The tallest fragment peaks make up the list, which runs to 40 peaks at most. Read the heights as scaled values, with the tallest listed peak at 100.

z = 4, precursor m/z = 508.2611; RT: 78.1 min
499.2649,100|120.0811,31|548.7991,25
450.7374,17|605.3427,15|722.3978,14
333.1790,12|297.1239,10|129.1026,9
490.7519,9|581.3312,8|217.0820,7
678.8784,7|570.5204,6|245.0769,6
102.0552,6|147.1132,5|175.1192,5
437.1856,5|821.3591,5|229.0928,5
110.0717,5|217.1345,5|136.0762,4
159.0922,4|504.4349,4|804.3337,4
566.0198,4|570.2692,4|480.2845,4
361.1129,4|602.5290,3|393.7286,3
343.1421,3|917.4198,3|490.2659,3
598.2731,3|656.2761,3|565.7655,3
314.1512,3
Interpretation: NNNPFSFLVPPQESQRR
Posterior probability: 0.99
PTMs: none; Molecular formula: C89H136N28O27; Theoretical neutral mass: 2029.0130 Da; Precursor error: +1.1 ppm; Bond coverage: 9 of 16; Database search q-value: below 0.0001; Precursor neutral mass: 2029.015 Da; Order taken from the database: P4-F5, P11-R16
Explained peaks: [(499.2649, "y8(2+)"), (120.0811, "imm(F)"), (548.7991, "y9(2+)"), (450.7374, "y7(2+)"), (605.3427, "y10(2+)"), (722.3978, "y12(2+)"), (333.1790, "y8(3+)"), (490.7519, "y8-NH3(2+)"), (217.0820, "int. ES"), (678.8784, "y11(2+)"), (102.0552, "imm(E)"), (175.1192, "y1"), (821.3591, "b7"), (229.0928, "b2"), (804.3337, "b7-NH3"), (343.1421, "b3"), (917.4198, "b8-NH3"), (490.2659, "y8-H2O(2+)"), (656.2761, "b6-H2O")]

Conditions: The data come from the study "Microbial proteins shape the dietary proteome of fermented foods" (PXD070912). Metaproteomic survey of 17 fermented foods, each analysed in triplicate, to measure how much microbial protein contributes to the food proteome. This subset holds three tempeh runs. The sample: material: tempeh; extract: SDS lysate, S-Trap tryptic peptides. Digested with trypsin. Fragment spectra were generated by HCD and measured on Orbitrap Exploris 480.